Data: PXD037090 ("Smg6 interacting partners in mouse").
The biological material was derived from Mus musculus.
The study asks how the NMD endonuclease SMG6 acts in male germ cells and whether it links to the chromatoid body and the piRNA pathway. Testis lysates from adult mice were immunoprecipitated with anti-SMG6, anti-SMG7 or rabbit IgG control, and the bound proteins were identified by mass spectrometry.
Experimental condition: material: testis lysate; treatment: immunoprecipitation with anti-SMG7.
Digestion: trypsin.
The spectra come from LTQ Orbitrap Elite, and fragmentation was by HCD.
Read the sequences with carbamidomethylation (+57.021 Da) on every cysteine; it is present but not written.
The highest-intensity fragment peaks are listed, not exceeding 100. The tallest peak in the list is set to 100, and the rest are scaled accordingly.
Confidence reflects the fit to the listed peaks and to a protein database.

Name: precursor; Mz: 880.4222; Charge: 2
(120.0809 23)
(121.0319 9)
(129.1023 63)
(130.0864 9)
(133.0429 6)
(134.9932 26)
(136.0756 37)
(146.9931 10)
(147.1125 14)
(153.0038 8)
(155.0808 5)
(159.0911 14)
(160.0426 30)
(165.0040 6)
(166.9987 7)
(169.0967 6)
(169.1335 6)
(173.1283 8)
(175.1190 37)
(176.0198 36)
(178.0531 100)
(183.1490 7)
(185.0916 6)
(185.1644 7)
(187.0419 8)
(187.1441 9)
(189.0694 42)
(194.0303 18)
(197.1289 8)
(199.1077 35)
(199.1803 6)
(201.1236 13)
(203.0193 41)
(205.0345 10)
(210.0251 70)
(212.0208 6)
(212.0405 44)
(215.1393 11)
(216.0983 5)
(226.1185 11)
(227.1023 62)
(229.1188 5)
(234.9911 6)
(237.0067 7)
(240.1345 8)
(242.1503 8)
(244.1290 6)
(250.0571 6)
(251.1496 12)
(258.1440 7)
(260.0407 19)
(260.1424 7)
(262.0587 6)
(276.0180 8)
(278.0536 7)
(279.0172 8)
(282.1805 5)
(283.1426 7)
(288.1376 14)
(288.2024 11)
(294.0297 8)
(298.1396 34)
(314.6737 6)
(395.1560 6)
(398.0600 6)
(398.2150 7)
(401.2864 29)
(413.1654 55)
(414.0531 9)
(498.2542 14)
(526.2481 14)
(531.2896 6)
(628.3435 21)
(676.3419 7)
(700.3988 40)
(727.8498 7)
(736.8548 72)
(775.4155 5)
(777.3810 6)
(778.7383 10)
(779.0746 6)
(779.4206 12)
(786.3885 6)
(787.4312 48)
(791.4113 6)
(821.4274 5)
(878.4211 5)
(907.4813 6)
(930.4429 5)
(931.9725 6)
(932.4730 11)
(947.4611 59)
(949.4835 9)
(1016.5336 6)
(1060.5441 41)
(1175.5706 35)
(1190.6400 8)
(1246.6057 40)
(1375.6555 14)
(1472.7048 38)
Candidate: MGVPEADLCSPSDLLR [high]
Modified residues: only the fixed ones | Chemical formula: C73H122N20O26S2 | Precursor mass error: +1.0 ppm | Share of listed intensity explained: 37% | Bond coverage: 12 of 15 | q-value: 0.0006 | Source protein: Leucine-rich repeat and calponin homology domain-containing protein 4 (Lrch4, Q921G6) | Location: 611-626 | Protein's organism: Mus musculus | Neutral mass: 1758.830 Da | Order not shown by the fragments: M1-G2, P11-D13
Marked peaks: 175.1190 [y1] | 288.2024 [y2] | 401.2864 [y3] | 700.3988 [y6] | 787.4312 [y7] | 947.4611 [y8] | 1060.5441 [y9] | 1175.5706 [y10] | 1246.6057 [y11] | 1375.6555 [y12] | 1472.7048 [y13] | 736.8548 [y13++] | 786.3885 [y14++] | 189.0694 [b2] | 288.1376 [b3] | 930.4429 [y8-NH3] | 727.8498 [y13-H2O++] | 777.3810 [y14-H2O++] | 260.1424 [a3] | 298.1396 [int(PEA)] | 413.1654 [int(PEAD)] | 526.2481 [int(PEADL)] | 133.0429 [imm(C(cam))]